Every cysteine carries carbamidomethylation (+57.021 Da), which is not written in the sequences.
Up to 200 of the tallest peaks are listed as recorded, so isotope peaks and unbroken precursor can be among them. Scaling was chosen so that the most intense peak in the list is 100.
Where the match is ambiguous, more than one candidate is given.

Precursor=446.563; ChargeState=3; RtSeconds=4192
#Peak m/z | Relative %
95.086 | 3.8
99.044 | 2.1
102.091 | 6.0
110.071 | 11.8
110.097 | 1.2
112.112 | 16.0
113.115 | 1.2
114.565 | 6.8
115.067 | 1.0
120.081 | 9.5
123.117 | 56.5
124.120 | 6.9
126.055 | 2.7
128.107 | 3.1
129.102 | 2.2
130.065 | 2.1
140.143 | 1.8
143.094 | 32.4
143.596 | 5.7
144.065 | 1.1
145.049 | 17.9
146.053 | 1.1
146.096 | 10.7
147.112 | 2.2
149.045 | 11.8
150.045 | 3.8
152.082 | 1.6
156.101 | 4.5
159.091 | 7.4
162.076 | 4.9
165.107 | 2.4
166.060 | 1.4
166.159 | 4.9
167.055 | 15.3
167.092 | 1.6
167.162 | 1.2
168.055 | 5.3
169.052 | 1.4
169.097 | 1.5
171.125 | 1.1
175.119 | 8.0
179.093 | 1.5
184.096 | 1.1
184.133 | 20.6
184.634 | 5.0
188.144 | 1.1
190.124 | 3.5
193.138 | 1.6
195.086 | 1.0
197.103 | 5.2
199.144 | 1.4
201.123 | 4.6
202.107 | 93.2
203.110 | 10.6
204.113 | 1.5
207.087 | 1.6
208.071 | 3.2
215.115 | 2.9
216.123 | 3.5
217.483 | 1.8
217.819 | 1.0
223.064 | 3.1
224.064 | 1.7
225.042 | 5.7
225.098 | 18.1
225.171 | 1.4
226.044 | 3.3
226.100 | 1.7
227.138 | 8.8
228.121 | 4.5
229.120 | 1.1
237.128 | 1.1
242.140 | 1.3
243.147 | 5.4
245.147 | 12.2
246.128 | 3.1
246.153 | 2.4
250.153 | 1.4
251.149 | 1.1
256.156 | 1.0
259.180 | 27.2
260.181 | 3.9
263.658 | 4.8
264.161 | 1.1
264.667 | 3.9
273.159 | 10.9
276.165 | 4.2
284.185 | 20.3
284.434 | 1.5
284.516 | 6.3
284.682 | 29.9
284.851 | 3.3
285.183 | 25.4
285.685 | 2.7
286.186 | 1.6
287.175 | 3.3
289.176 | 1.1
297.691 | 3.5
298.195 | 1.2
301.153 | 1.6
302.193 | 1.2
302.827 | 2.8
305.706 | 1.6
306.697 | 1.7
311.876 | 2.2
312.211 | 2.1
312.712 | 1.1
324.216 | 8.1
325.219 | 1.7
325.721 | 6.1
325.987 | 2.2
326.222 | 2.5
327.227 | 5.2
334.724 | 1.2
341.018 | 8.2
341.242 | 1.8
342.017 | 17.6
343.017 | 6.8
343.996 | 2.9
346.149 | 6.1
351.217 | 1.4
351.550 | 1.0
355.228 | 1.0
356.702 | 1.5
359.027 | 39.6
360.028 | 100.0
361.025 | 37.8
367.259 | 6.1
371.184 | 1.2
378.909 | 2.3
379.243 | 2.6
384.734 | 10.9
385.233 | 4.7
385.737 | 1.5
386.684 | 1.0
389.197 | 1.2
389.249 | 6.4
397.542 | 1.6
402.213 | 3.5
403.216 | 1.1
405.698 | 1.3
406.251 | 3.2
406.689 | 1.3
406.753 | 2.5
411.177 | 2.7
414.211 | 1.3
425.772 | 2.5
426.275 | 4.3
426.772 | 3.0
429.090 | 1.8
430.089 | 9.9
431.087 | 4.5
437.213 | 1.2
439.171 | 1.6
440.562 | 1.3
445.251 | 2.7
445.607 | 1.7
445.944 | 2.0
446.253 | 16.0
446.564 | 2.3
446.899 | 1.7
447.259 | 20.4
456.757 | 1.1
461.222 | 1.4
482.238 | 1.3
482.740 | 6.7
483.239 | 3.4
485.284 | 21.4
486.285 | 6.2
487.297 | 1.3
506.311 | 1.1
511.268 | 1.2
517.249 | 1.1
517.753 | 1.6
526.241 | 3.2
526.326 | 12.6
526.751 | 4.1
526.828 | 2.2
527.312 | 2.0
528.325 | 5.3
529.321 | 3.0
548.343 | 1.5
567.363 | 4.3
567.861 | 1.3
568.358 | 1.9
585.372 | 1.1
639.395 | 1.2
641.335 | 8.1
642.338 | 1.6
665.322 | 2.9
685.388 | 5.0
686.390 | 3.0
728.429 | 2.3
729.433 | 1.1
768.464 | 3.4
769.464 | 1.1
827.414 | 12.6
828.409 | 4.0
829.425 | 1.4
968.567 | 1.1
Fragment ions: 175.119 y1+, 276.165 y2+, 389.249 y3+, 263.658 y4++, 641.335 y5+, 827.414 y6+, 414.211 y6++, 482.740 y7++, 287.175 b2+, 511.268 b4+, 406.689 b6++, 405.698 y6-NH3++, 517.249 y8-H2O++, 146.096 a1+, 259.180 a2+, 440.562 prec-H2O+++, 446.564 prec+++, 110.071 imm. H, 120.081 imm. F, 159.091 imm. W, 260.181 a2+ isotope, 264.161 y4++ isotope, 446.899 prec+++ isotope, 483.239 y7++ isotope, 642.338 y5+ isotope
Proposed peptides: {"[Delta:H(2)C(2)]-FLSHWDHITR": "long shot"}

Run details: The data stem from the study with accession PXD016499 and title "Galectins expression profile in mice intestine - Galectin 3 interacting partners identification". Species sampled: Mus musculus. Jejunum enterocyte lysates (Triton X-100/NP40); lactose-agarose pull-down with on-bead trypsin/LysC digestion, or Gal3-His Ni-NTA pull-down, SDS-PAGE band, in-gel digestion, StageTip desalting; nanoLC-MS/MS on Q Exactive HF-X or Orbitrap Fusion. The sample: strain: C57BL/6; material: jejunum enterocytes. The digest was prepared with trypsin. The data were collected using HCD fragmentation.